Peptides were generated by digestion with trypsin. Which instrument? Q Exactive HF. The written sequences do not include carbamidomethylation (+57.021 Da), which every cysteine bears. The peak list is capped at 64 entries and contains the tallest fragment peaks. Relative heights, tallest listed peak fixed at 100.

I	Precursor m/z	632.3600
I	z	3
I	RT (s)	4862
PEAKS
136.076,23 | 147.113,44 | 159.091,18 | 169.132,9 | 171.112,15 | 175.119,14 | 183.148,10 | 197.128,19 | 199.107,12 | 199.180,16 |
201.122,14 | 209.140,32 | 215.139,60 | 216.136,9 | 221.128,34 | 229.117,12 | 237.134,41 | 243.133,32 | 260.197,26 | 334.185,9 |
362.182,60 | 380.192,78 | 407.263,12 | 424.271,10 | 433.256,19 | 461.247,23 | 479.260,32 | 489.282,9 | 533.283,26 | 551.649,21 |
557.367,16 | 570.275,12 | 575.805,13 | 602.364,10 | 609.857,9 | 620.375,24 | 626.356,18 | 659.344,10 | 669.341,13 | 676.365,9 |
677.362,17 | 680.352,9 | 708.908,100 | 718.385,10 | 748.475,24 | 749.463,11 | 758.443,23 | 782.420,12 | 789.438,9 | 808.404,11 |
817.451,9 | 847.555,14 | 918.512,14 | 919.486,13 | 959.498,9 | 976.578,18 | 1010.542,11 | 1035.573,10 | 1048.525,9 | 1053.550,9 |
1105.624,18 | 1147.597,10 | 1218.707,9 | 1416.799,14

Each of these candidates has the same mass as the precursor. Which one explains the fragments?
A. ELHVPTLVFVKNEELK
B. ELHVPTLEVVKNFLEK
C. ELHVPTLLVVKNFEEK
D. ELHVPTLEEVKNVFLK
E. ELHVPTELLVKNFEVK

D, ELHVPTLEEVKNVFLK.

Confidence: 0.99
Explained peaks:
mz,ion
147.113,y1
169.132,VP-CO internal
171.112,PT-CO internal
197.128,VP internal
199.107,PT internal
201.122,EV-CO internal
209.140,HV-CO internal
215.139,a2
229.117,EV internal
237.134,HV internal
243.133,b2
260.197,y2
334.185,HVP internal
362.182,b3-H2O
380.192,b3
407.263,y3
424.271,y7 2+
461.247,b4-H2O
479.260,b4
489.282,KNVF internal
551.649,y14 3+
570.275,PTLEE internal
609.857,y10 2+
620.375,y5
626.356,precursor-H2O 3+
659.344,b6-H2O
669.341,PTLEEV internal
677.362,b6
708.908,y12 2+
748.475,y6
758.443,y13 2+
919.486,b8
976.578,y8
1048.525,b9
1105.624,y9
1147.597,b10
1218.707,y10
1416.799,y12
Looks chimeric with: KFELSAPWEQFPNFR, 3+, precursor 632.65. Ions: y1 175.119, y4 533.283, b6 676.365, y5 680.352, y6 808.404, b8 959.498